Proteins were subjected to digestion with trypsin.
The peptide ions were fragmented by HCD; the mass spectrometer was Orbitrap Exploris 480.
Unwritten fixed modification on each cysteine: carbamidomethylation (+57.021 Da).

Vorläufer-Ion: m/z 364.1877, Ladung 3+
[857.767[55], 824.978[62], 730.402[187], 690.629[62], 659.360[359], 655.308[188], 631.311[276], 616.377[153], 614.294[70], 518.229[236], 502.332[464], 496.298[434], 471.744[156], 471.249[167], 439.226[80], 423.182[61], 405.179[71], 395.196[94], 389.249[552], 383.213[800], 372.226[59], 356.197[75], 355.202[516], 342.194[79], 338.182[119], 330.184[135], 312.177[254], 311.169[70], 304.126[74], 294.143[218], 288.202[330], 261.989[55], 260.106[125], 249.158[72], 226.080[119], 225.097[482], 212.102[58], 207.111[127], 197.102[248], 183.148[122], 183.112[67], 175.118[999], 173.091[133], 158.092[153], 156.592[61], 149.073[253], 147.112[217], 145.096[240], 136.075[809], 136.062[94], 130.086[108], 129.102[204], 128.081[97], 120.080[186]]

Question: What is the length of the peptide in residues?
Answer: Length: 9 residues.

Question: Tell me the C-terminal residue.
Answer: Arginine, i.e. R.

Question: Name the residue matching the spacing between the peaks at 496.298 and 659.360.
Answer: gap=163.062; residue=tyrosine (Y); residue mass=163.063

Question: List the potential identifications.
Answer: MQTAYLAHR - 0.99

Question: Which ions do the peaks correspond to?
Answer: y1 (175.118); y2 (312.177); y2 2+ (156.592); y3 (383.213); y4 (496.298); y5 (659.360); y5 2+ (330.184); y6 (730.402); b2 (260.106); y1-NH3 (158.092); y8-H2O 2+ (471.249); y8-NH3 2+ (471.744); TA-CO internal (145.096); TA internal (173.091); imm. Y (136.075)

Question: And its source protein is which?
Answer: Dynein heavy chain 7, axonemal (CELE_W05H9.2, Q23178), residues 673 to 681.

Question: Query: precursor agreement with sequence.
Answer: Using the theoretical m/z of 364.1869, one obtains an error of +2.1 ppm.

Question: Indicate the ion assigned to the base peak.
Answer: That peak, m/z 175.118, is y1: the last residue (R), charge 1+.

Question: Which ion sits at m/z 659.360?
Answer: The m/z 659.360 peak is y5, meaning the last 5 residues (YLAHR), charge 1+.